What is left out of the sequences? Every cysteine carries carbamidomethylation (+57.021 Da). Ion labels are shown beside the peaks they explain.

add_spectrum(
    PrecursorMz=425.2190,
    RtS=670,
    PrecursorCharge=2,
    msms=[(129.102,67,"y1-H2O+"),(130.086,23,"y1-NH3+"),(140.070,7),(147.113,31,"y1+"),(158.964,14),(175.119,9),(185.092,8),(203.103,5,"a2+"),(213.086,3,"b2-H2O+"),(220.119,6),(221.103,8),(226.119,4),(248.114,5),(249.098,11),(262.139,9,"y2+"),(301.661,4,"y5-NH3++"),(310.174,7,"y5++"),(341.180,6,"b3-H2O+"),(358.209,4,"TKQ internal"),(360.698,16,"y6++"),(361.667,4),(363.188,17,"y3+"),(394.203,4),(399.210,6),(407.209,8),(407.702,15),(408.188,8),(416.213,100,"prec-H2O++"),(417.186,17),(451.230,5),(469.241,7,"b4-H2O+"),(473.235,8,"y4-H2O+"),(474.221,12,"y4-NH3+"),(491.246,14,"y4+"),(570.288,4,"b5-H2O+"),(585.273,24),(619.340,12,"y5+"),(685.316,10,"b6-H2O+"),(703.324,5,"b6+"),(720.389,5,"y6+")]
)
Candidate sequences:
1. ETKQTDK	confident
PTMs: none
Molecular formula: C34H60N10O15
Calculated mass: 848.4240 Da
Cleavages seen: 6 of 6
Measured neutral mass: 848.423 Da
Order not shown by the fragments: none

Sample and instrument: The sample derives from Dicentrarchus labrax. Recorded for this sample: material: blood serum. Proteolytic enzyme: trypsin. Spectra from Orbitrap Exploris 480.